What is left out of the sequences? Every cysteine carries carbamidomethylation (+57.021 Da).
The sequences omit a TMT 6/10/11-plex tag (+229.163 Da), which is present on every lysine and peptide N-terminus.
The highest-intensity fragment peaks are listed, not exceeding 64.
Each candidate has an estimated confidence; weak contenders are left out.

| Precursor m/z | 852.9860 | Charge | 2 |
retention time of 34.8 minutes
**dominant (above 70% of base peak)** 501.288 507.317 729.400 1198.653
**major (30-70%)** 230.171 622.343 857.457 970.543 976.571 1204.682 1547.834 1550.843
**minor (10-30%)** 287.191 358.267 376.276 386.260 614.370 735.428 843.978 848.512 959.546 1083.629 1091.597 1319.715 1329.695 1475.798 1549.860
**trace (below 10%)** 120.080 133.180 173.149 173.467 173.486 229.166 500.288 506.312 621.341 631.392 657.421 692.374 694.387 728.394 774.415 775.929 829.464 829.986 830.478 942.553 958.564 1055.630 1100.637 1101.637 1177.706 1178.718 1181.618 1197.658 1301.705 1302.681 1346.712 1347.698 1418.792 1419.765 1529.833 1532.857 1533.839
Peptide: GVDLDQLLDMK
Certainty: 99%
Bond coverage: 10 of 10
Protein: Uncharacterized protein (CHLRE_08g360900v5, A8J493)
Interpreted peaks: {"cleaved tag": 230.171, "b1": 287.191, "a2": 358.267, "y1": 376.276, "b2": 386.260, "b3": 501.288, "y2": 507.317, "b4": 614.370, "y3": 622.343, "b5": 729.400, "y4": 735.428, "a6": 829.464, "prec-H2O++": 843.978, "y5": 848.512, "b6": 857.457, "a7": 942.553, "y6-H2O": 958.564, "y6-NH3": 959.546, "b7": 970.543, "y6": 976.571, "a8": 1055.630, "b8": 1083.629, "y7": 1091.597, "b9-NH3": 1181.618, "b9": 1198.653, "y8": 1204.682, "y9-H2O": 1301.705, "y9-NH3": 1302.681, "y9": 1319.715, "b10": 1329.695}

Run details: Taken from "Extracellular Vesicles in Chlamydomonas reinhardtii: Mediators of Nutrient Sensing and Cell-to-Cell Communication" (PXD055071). Organism of origin: Chlamydomonas reinhardtii. Sample conditions: material: extracellular vesicles from culture medium. Digestion protease: trypsin. Setup: Orbitrap Fusion, HCD.